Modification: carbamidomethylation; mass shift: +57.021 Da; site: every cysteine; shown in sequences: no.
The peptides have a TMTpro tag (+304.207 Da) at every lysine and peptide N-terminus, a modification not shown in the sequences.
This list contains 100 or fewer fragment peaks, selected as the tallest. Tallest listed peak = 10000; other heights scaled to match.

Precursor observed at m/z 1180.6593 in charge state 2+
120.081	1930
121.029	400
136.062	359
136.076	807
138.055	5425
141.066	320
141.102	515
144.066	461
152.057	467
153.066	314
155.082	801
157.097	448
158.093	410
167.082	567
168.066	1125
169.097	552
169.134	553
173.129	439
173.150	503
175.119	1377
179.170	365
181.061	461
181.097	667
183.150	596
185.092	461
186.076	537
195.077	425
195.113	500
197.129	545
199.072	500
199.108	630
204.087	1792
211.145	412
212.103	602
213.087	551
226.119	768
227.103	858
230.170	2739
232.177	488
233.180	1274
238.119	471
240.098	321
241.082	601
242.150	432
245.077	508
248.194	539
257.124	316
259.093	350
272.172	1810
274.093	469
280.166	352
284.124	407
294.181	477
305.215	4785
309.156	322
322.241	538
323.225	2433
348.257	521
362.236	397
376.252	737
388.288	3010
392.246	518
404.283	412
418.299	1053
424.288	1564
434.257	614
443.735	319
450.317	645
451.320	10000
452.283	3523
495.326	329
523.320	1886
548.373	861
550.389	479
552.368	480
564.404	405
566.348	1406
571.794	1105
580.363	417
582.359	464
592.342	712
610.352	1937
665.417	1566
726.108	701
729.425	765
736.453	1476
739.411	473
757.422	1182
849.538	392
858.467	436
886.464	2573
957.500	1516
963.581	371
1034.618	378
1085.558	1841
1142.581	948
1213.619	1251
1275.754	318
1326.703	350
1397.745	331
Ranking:
1. FASFEAQGALANIAVDK, 99%
Mods: only the fixed ones; Formula: C95[13C]14H172N22[15N]4O31; Precursor error: +0.3 ppm; Backbone bonds with an ion: 16 of 16; Neutral mass: 2359.304 Da; Residues the ladder does not order: none
Fragment assignments: 120.081 imm. F, 242.150 int(GAL), 257.124 int(AQG), 305.215 intact tag, 424.288 a1, 451.320 y1, 452.283 b1, 495.326 a2, 523.320 b2, 566.348 y2, 582.359 a3, 592.342 b3-H2O, 610.352 b3, 665.417 y3, 729.425 y12-NH3^2, 736.453 y4, 739.411 b4-H2O, 757.422 b4, 849.538 y5, 858.467 a5, 886.464 b5, 957.500 b6, 963.581 y6, 1034.618 y7, 1085.558 b7, 1142.581 b8, 1213.619 b9, 1275.754 y10, 1326.703 b10, 1397.745 b11

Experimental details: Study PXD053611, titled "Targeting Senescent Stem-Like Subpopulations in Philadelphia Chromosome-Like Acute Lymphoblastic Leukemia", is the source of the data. The sample was obtained from Mus musculus. Cells were lysed, digested, desalted and labelled with TMT16, then pooled. The pool was separated by high-pH HPLC into 40 fractions concatenated to 20. Phosphopeptides were enriched with TiO2 and analysed on a Q Exactive HF. Sample conditions: run type: fraction series; material: leukemia cells from xenograft; health: CRLF2-rearranged Ph-like B-cell acute lymphoblastic leukemia; treatment: ruxolitinib in vivo; extract: TiO2 phosphopeptide enrichment; mixed channels: ruxolitinib 0, 3, 7, 28, 56 days in two xenograft models; fraction: 17. Proteolysis was carried out with trypsin. For these measurements the instrument was Q Exactive HF and fragmentation was done by HCD.